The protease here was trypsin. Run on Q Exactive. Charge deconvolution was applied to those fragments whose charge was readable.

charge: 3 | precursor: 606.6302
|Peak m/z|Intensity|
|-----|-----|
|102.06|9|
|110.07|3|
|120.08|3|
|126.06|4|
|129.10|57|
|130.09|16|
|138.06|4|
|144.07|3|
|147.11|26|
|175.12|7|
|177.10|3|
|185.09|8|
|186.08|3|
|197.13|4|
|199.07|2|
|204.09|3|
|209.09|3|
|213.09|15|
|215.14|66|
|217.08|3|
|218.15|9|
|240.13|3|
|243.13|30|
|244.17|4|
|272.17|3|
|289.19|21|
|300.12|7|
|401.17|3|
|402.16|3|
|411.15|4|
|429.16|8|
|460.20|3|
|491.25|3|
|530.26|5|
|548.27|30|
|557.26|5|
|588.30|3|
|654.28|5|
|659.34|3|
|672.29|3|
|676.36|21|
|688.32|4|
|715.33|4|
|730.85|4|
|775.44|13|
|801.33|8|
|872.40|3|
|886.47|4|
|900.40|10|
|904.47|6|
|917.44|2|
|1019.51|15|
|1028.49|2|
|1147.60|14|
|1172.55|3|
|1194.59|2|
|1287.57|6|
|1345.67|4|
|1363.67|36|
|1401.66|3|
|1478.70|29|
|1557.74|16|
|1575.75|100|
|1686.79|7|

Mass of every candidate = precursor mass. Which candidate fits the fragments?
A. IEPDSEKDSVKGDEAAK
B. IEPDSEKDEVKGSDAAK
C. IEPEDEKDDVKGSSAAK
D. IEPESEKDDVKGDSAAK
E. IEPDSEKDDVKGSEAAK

Answer: B
Ion matches (b and y): 10 for A, 14 for B, 6 for C, 10 for D and 10 for E.

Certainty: 0.99
Peak assignments:
102.06	E immonium
129.10	y1-H2O
130.09	y1-NH3
147.11	y1
185.09	internal PD-CO
199.07	internal SE-H2O
213.09	internal PD
215.14	a2
217.08	internal SE
218.15	y2
243.13	b2
289.19	y3
300.12	internal PDS
429.16	internal EPDS
460.20	internal DSEK
491.25	y5
530.26	y6-H2O
548.27	y6
557.26	internal PDSEK
659.34	y7-NH3
672.29	internal PDSEKD
676.36	y7
730.85	y14-H2O^2+
775.44	y8
886.47	y9-H2O
904.47	y9
1019.51	y10
1147.60	y11
1345.67	y13-H2O
1363.67	y13
1478.70	y14
1557.74	y15-H2O
1575.75	y15
1686.79	y16-H2O